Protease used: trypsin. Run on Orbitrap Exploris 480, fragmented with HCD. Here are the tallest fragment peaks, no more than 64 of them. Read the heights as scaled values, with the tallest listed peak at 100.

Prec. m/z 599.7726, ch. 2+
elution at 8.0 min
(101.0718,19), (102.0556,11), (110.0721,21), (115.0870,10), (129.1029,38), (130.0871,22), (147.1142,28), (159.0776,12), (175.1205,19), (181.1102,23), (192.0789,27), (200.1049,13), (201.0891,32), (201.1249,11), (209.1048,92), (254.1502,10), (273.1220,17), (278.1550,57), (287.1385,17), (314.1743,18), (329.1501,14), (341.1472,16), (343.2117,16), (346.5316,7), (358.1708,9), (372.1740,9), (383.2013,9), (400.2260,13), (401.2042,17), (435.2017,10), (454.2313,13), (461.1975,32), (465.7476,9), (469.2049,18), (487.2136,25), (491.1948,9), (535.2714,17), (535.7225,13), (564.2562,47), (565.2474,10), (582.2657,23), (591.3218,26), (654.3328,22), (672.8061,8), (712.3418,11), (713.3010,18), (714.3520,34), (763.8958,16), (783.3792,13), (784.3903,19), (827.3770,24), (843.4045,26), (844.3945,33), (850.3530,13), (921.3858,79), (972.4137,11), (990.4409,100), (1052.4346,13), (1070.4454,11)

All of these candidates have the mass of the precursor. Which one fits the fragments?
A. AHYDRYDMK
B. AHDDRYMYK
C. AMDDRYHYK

A. Looking at matched b and y ions, we get 11 for A, 5 for B and 3 for C.

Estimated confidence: confident
Assignments: 147.11 is y_1, 278.16 is y_2, 712.34 is y_5, 827.38 is y_6, 990.44 is y_7, 564.26 is y_8 2+, 209.10 is b_2, 372.17 is b_3, 921.39 is b_7, 461.20 is b_7 2+, 1052.43 is b_8, 129.10 is y_1-H2O, 130.09 is y_1-NH3, 972.41 is y_7-H2O, 487.21 is y_7-NH3 2+, 181.11 is a_2, 435.20 is int. YDR, 110.07 is immonium H
Looks chimeric with: SGQARVEDPAEGGEHVR/3 at m/z 598.63, with 175.12 is y_1, 273.12 is b_3, 654.33 is y_6, 783.38 is y_7, 843.40 is b_8